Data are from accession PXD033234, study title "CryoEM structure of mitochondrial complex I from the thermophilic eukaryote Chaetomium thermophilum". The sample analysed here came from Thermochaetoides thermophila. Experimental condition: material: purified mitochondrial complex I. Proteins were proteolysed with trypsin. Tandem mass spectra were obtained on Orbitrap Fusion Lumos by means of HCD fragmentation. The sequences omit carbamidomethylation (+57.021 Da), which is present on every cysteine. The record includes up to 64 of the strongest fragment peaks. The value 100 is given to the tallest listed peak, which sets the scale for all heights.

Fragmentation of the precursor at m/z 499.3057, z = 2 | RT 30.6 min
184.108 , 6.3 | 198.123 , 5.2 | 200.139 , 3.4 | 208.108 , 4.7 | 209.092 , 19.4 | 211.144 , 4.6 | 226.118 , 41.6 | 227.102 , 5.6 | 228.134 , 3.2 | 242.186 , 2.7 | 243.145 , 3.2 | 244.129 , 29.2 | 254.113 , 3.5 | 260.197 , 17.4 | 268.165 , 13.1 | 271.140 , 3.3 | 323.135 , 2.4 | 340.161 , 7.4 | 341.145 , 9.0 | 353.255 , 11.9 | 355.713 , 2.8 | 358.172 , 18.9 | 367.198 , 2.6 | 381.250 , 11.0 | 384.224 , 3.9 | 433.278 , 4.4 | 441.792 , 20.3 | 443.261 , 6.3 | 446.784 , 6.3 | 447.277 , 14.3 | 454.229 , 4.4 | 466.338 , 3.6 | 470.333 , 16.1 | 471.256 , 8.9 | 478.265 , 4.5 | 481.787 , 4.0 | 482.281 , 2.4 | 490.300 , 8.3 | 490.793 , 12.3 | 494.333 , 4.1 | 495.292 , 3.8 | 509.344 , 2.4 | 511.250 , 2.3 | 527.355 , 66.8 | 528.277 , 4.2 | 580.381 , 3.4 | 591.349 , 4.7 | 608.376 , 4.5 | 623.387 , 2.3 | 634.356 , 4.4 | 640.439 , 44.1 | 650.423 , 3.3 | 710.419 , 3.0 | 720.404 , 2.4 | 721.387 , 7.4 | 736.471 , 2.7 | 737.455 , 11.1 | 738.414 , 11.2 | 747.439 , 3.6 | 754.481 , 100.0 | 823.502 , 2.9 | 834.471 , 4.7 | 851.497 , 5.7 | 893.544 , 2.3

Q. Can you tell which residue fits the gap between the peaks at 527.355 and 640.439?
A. Gap 113.084: leucine or isoleucine (L/I), residue mass 113.084.

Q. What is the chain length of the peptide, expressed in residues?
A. The peptide is 9 residues long.

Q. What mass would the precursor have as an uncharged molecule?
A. Mass (neutral) 996.597 Da, computed as (m/z − 1.00728) × 2.

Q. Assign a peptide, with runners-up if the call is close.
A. DKNIGPLIK [confident]

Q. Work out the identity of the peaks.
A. 260.197 = y2, 470.333 = y4, 527.355 = y5, 640.439 = y6, 754.481 = y7, 441.792 = y8++, 244.129 = b2, 358.172 = b3, 471.256 = b4, 528.277 = b5, 738.414 = b7, 851.497 = b8, 242.186 = y2-H2O, 737.455 = y7-NH3, 433.278 = y8-NH3++, 226.118 = b2-H2O, 227.102 = b2-NH3, 340.161 = b3-H2O, 341.145 = b3-NH3, 454.229 = b4-NH3, 511.250 = b5-NH3, 720.404 = b7-H2O, 721.387 = b7-NH3, 834.471 = b8-NH3, 443.261 = a4, 710.419 = a7, 823.502 = a8, 490.300 = p-H2O++, 490.793 = p-NH3++, 200.139 = int(NI-CO), 211.144 = int(PL), 228.134 = int(NI), 243.145 = int(KN), 268.165 = int(IGP), 381.250 = int(IGPL)